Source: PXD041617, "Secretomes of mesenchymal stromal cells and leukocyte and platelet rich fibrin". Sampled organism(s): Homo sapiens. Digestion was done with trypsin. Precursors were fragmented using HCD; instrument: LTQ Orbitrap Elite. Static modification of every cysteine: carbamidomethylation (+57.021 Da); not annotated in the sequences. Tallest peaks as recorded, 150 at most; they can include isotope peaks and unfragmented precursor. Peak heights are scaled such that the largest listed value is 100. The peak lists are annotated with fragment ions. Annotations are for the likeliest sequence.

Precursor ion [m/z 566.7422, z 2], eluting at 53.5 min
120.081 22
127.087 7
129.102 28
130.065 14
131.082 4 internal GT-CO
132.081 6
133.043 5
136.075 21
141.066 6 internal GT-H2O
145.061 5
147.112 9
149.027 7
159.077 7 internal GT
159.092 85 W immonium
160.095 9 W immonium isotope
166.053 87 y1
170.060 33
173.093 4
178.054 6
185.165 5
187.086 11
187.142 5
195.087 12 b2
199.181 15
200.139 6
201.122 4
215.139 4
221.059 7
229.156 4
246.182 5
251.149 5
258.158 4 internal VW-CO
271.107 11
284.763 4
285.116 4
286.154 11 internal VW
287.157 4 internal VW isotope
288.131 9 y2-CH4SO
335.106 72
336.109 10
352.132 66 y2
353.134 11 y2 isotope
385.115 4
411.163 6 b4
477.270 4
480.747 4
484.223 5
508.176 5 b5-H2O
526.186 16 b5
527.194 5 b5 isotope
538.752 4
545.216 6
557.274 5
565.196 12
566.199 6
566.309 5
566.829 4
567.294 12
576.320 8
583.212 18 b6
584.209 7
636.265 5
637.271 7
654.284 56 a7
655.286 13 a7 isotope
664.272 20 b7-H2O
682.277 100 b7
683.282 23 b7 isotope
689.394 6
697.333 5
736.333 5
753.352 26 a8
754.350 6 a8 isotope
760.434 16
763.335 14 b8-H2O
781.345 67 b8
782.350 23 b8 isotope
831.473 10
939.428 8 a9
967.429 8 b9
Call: HGTDDGVVWM[Oxidation]
Est. probability: 99%
Calculated mass: 1131.4655 Da
Share of listed intensity explained: 60%
Bonds covered: 7 of 9
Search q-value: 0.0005
Precursor neutral mass: 1131.470 Da
Cleavage: one end was not made by the enzyme